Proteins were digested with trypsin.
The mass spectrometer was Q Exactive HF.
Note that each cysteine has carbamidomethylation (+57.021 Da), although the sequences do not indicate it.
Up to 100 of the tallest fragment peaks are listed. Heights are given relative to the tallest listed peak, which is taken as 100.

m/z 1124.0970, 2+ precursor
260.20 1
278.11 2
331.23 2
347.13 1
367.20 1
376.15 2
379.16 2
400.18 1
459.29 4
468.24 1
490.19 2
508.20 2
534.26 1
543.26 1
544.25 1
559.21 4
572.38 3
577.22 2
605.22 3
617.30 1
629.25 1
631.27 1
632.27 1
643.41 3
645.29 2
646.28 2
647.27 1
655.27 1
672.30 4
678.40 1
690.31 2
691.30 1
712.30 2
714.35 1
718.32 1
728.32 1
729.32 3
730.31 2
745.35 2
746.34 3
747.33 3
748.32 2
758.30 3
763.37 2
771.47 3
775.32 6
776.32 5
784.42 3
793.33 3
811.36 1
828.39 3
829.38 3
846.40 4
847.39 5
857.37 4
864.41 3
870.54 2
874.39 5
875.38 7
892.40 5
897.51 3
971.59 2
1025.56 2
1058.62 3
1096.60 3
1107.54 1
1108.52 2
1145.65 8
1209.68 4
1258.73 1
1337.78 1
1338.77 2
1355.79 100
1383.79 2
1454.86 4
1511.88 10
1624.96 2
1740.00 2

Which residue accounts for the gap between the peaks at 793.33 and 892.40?
Taking the difference yields 99.07, in agreement with valine (V), residue mass 99.07.

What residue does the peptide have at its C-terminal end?
K = lysine.

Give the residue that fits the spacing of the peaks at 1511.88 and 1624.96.
Spacing 113.08 -> leucine or isoleucine (L/I), residue mass 113.08.

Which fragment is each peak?
y_13 1355.79 | y_15 1511.88 | y_11 1145.65 | b_8-NH3 875.38 | b_7-H2O 775.32 | b_8 892.40 | b_8-H2O 874.39 | y_4 459.29 | y_14 1454.86 | y_7 771.47 | b_7 793.33 | y_6 643.41 | a_8 864.41 | y_10 1058.62 | b_5-H2O 605.22 | y_5 572.38 | y_13-NH3 1338.77 | internal-YN 278.11 | y_3 331.23 | b_4-H2O 490.19 | b_4 508.20 | y_9 971.59 | y_16 1624.96 | internal-TYN 379.16 | y_8 870.54 | y_17 1740.00 | b_3-H2O 376.15 | y_13-H2O 1337.78 | internal-NS[Formyl]LG 400.18 | y_12 1258.73 | y_13++ 678.40 | y_2 260.20

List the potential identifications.
ETYNS[Formyl]LGVPISSTVQAIQAIK
Assignment confidence: 90%

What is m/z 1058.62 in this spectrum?
The peak at m/z 1058.62 is the ion y_10, which here means the last 10 residues (STVQAIQAIK), charge 1+.

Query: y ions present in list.
y2, y3, y4, y5, y6, y7, y8, y9, y10, y11, y12, y13, y14, y15, y16 and y17.

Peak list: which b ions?
b4, b7 and b8.

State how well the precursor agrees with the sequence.
The calculated m/z is 1124.0970, so the error is 0.0 ppm.